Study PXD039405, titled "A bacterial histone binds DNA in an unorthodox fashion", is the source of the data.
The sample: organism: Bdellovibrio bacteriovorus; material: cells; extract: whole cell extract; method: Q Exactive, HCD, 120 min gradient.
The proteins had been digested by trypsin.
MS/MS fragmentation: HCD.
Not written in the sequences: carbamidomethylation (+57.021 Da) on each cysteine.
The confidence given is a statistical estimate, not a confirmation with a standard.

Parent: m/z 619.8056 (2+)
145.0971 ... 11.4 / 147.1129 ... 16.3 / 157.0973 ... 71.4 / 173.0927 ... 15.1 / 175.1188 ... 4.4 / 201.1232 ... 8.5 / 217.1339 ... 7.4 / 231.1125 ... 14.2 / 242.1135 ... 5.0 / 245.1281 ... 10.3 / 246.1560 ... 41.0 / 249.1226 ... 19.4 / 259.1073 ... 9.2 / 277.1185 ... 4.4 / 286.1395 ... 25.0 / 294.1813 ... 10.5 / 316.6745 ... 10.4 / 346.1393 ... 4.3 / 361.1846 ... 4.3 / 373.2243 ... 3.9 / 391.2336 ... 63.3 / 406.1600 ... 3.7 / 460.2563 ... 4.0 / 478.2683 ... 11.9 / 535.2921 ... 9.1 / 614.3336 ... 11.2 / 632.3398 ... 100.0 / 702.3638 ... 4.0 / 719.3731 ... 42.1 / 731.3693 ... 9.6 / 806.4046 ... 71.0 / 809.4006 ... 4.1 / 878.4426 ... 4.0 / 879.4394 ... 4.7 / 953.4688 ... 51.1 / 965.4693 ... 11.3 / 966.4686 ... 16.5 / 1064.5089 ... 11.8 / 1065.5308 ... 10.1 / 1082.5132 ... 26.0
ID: GVEFSSPGSPFK, almost certain, 99%
Theoretical neutral mass: 1237.5979 Da
Cleavages seen: 10 of 11
Protein's organism: Bdellovibrio bacteriovorus
Residues the ladder does not order: G1-V2
Assignments: 147.1129 y1, 157.0973 b2, 217.1339 PF-CO internal, 242.1135 SPG internal, 245.1281 PF internal, 249.1226 EF-CO internal, 259.1073 EF-H2O internal, 277.1185 EF internal, 286.1395 b3, 294.1813 y2, 316.6745 y6²⁺, 373.2243 y3-H2O, 391.2336 y3, 460.2563 y4-H2O, 478.2683 y4, 535.2921 y5, 614.3336 y6-H2O, 632.3398 y6, 719.3731 y7, 806.4046 y8, 953.4688 y9, 1064.5089 y10-H2O, 1082.5132 y10